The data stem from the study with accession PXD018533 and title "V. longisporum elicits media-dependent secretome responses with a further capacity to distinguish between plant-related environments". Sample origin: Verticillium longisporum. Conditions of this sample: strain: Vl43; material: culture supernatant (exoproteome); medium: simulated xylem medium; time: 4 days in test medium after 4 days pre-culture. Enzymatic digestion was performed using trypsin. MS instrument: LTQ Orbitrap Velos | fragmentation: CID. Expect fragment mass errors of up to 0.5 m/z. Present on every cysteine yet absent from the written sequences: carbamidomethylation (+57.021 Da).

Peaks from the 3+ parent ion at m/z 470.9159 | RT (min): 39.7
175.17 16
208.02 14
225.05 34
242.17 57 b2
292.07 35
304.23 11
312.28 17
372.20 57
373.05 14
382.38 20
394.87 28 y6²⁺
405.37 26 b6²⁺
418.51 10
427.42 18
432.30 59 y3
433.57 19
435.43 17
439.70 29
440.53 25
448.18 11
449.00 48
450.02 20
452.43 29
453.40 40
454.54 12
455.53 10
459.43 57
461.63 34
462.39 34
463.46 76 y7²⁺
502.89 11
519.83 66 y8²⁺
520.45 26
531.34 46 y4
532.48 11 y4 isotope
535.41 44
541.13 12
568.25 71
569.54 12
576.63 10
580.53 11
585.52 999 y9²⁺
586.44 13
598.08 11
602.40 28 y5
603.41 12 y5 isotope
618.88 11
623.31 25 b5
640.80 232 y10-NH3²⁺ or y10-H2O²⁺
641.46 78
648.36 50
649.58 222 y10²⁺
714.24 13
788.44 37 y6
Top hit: IQMLHWAVQER (0.99)
Mods: none | Formula: C63H99N19O16S | Monoisotopic mass: 1409.7238 Da | Bond coverage: 8 of 10 | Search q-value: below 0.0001 | Measured neutral mass: 1409.726 Da | Stretches of unproven order: Q9-R11